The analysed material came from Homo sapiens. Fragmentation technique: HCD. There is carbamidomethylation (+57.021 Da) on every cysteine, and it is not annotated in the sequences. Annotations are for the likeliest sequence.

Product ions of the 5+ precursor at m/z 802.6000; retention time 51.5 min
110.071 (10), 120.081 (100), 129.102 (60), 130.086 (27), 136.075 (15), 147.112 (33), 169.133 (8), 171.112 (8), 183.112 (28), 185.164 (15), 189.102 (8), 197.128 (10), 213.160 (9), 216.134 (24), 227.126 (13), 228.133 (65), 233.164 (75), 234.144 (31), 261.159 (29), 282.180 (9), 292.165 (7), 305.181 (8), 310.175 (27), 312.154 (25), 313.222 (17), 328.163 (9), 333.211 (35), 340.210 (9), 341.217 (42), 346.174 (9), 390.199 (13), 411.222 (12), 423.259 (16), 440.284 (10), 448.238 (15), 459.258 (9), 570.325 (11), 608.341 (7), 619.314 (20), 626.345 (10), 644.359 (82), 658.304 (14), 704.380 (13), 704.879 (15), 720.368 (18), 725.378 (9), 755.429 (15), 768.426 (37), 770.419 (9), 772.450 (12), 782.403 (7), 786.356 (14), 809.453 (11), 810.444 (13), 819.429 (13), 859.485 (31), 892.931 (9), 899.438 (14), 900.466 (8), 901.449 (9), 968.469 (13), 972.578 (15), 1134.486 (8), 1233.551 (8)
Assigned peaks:
ion	m/z
y1 +K	147.112
y2 +S	234.144
y3 +V	333.211
y4 +D	448.238
y6 +PV	644.359
y7 +K	772.450
y8 +S	859.485
y13++	704.380
y1-H2O	129.102
y1-NH3	130.086
y2-H2O	216.134
y6-H2O	626.345
y7-NH3	755.429
y11-H2O++	608.341
internal GAV	228.133
internal PDV	312.154
internal GAVL	341.217
internal PVDV	411.222
imm. H	110.071
imm. F	120.081
y13++ isotope	704.879
Assignment: [Carbamyl]-ETVHGVEFDFIPDVKGAVLVCDMSSNFLSKPVDVSK (probable)
Modifications: carbamylation on the N-terminus
Elemental formula: C178H278N44O57S2
Theoretical neutral mass: 4007.9649 Da
Bond coverage: 8 of 35
Organism: Homo sapiens
Precursor neutral mass: 4007.964 Da
Residues the ladder does not order: E1-M23, S24-L28, P31-V32